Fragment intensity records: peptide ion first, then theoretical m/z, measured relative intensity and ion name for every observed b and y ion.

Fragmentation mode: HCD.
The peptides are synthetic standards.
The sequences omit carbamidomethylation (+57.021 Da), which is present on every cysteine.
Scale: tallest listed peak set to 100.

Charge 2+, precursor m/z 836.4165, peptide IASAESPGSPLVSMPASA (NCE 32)
BEGIN PEAKS
[177.087] 14 y2
[185.128] 7 b2
[248.124] 6 y3
[272.160] 4 b3
[345.177] 100 y4
[472.240] 5 b5
[476.217] 8 y5
[559.272] 6 b6
[563.249] 3 y6
[800.378] 12 b9
[872.455] 5 y9
[1010.515] 8 b11
[1109.584] 5 b12
[1113.561] 5 y12
[1196.616] 3 b13
[1327.656] 4 b14
END PEAKS

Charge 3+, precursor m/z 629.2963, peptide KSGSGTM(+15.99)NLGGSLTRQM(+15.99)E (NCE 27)
BEGIN PEAKS
[148.060] 20 y1
[216.134] 3 b2
[295.096] 11 y2
[333.150] 6 b7^2
[340.655] 3 y5^2
[360.188] 2 b4
[390.171] 46 b8^2
[397.197] 11 y6^2
[417.209] 2 b5
[423.154] 4 y3
[440.713] 6 y7^2
[446.713] 35 b9^2
[469.224] 7 y8^2
[475.224] 11 b10^2
[497.735] 9 y9^2
[503.735] 7 b11^2
[518.257] 7 b6
[547.251] 8 b12^2
[554.277] 5 y10^2
[579.255] 24 y4
[603.793] 1 b13^2
[611.298] 3 y11^2
[654.317] 4 b14^2
[665.292] 22 b7
[680.303] 77 y5
[732.367] 14 b15^2
[779.335] 86 b8
[793.387] 27 y6
[796.396] 13 b16^2
[869.914] 7 b17^2
[880.419] 14 y7
[892.419] 15 b9
[937.441] 29 y8
[949.441] 7 b10
[994.462] 100 y9
[1006.462] 6 b11
[1093.494] 8 b12
[1107.546] 2 y10
END PEAKS

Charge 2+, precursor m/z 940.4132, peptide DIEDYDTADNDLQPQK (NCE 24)
BEGIN PEAKS
[147.113] 4 y1
[229.118] 17 b2
[275.171] 2 y2
[358.161] 8 b3
[372.224] 100 y3
[473.188] 16 b4
[500.283] 9 y4
[613.367] 4 y5
[636.251] 6 b5
[728.394] 2 y6
[751.278] 4 b6
[826.358] 3 y14^2
[842.437] 7 y7
[852.326] 6 b7
[923.363] 5 b8
[957.464] 18 y8
[1028.501] 19 y9
[1038.390] 2 b9
[1129.548] 19 y10
[1152.433] 2 b10
[1244.575] 29 y11
[1267.460] 3 b11
[1380.544] 4 b12
[1407.639] 10 y12
[1508.602] 7 b13
[1522.666] 11 y13
[1651.708] 4 y14
END PEAKS

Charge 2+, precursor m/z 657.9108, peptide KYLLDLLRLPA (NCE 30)
BEGIN PEAKS
[187.108] 23 y2
[292.166] 19 b2
[300.192] 7 y3
[405.250] 25 b3
[456.293] 11 y4
[508.319] 11 b8^2
[518.334] 32 b4
[564.861] 15 b9^2
[569.377] 19 y5
[593.863] 2 y10^2
[613.387] 4 b10^2
[633.361] 33 b5
[682.461] 69 y6
[746.445] 4 b6
[797.488] 100 y7
[859.529] 3 b7
[910.572] 54 y8
[1015.630] 4 b8
[1023.656] 56 y9
[1128.714] 7 b9
[1186.719] 31 y10
END PEAKS

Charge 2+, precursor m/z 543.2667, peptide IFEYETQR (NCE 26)
BEGIN PEAKS
[175.119] 2 y1
[261.160] 37 b2
[267.138] 1 y4^2
[303.178] 2 y2
[348.669] 1 y5^2
[390.202] 10 b3
[404.225] 8 y3
[413.190] 1 y6^2
[486.725] 9 y7^2
[533.268] 14 y4
[553.266] 1 b4
[682.308] 1 b5
[696.331] 44 y5
[783.356] 1 b6
[825.374] 100 y6
[972.442] 33 y7
END PEAKS

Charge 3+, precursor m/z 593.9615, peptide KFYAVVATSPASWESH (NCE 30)
BEGIN PEAKS
[156.077] 56 y1
[243.109] 21 y2
[276.171] 3 b2
[354.708] 5 b6^2
[372.151] 14 y3
[390.226] 9 b7^2
[407.180] 100 y7^2
[439.234] 2 b3
[440.750] 4 b8^2
[450.696] 12 y8^2
[510.271] 7 b4
[558.231] 13 y4
[609.340] 58 b5
[645.263] 37 y5
[708.408] 49 b6
[716.300] 29 y6
[779.445] 29 b7
[813.353] 93 y7
[880.493] 13 b8
[900.385] 16 y8
[967.525] 10 b9
[1001.432] 9 y9
[1072.469] 4 y10
END PEAKS

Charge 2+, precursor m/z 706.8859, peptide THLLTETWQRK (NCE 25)
BEGIN PEAKS
[147.113] 1 y1
[239.114] 100 b2
[303.214] 4 y2
[352.198] 75 b3
[431.272] 6 y3
[465.282] 28 b4
[566.330] 6 b5
[587.833] 24 y9^2
[617.352] 7 y4
[633.833] 19 b10^2
[656.362] 32 y10^2
[695.372] 9 b6
[718.399] 18 y5
[796.420] 5 b7
[847.442] 24 y6
[948.490] 53 y7
[1061.574] 72 y8
[1110.558] 4 b9
[1174.658] 83 y9
END PEAKS

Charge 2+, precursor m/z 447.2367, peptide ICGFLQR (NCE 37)
BEGIN PEAKS
[175.119] 46 y1
[274.122] 7 b2
[303.178] 15 y2
[331.143] 2 b3
[416.262] 21 y3
[478.212] 4 b4
[563.330] 17 y4
[591.296] 2 b5
[620.352] 100 y5
[780.382] 89 y6
END PEAKS

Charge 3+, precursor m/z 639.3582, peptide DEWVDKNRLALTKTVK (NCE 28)
BEGIN PEAKS
[147.113] 22 y1
[245.077] 40 b2
[246.181] 6 y2
[347.229] 3 y3
[431.156] 100 b3
[522.249] 8 b8^2
[530.225] 28 b4
[636.411] 16 y11^2
[693.925] 28 y12^2
[743.459] 37 y13^2
[785.423] 4 b13^2
[835.947] 5 b14^2
[836.499] 31 y14^2
[885.481] 4 b15^2
END PEAKS